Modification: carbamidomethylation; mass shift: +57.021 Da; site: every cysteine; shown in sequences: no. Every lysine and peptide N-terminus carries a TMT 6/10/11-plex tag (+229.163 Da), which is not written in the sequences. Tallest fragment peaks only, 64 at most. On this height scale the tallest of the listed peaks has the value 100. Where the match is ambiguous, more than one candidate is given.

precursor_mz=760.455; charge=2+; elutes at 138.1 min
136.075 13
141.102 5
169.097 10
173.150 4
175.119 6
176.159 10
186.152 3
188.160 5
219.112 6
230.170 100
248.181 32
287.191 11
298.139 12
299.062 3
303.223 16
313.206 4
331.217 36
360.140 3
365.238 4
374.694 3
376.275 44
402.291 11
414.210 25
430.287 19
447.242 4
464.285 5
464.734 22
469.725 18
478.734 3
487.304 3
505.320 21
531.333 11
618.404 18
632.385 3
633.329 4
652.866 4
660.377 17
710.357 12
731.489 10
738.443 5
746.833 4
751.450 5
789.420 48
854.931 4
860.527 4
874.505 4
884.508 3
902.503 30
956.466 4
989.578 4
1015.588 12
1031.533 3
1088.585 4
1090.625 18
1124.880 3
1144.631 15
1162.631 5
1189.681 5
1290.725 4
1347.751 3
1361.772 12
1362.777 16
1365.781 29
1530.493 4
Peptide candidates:
  TVTEEILEK	0.99
Modifications: only the fixed ones; Bond coverage: 8 of 8; Specificity: one end was not made by the enzyme
What each peak is:
intact tag 230.170
a(1)+ 303.223
b(1)+ 331.217
internal-TEE 360.140
y(1)+ 376.275
a(2)+ 402.291
b(2)+ 430.287
y(2)-H2O+ 487.304
y(2)+ 505.320
b(3)+ 531.333
y(3)+ 618.404
a(4)+ 632.385
b(4)+ 660.377
y(4)+ 731.489
p-H2O++ 751.450
b(5)+ 789.420
y(5)+ 860.527
a(6)+ 874.505
b(6)+ 902.503
y(6)+ 989.578
b(7)+ 1015.588
y(7)+ 1090.625
b(8)+ 1144.631
y(8)+ 1189.681

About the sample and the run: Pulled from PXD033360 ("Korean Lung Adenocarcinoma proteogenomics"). The sample material stems from Homo sapiens. Conditions of this sample: material: lung tissue; clinical group: never-smoker lung adenocarcinoma without EGFR or ALK alteration; extract: tryptic peptides, high-pH reversed-phase fraction, global proteome; fraction: 5. Proteolysis: trypsin. Measured on Q Exactive (HCD).